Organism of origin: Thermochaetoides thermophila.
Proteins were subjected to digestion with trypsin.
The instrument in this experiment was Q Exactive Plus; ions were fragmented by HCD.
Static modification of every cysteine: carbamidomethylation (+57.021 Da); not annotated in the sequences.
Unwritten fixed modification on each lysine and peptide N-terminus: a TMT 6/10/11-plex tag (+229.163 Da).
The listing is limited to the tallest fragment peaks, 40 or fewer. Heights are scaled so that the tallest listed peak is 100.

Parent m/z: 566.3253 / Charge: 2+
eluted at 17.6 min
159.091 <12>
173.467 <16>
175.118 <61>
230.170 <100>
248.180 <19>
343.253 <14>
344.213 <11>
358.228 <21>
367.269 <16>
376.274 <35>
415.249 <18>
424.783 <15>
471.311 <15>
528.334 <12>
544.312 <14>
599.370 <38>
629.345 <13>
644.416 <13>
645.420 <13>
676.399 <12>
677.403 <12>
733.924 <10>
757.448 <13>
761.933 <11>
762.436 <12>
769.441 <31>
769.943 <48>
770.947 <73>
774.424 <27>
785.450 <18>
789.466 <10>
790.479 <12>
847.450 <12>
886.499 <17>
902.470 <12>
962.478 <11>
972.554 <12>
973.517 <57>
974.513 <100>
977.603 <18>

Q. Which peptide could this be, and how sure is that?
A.
* QLQWTAR (0.99)

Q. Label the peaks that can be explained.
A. {"230.170": "whole tag", "175.118": "y(1)", "599.370": "b(3)", "774.424": "y(6)", "358.228": "b(1)", "785.450": "b(4)", "886.499": "b(5)", "471.311": "b(2)", "159.091": "immonium W"}

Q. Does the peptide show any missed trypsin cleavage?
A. None were missed.

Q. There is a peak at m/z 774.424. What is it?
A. The peak at m/z 774.424 belongs to y(6), i.e. the last 6 residues (LQWTAR), charge 1+.

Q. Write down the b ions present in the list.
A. b1, b2, b3, b4 and b5.

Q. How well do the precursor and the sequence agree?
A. Expected m/z 566.3272; deviation -3.4 ppm.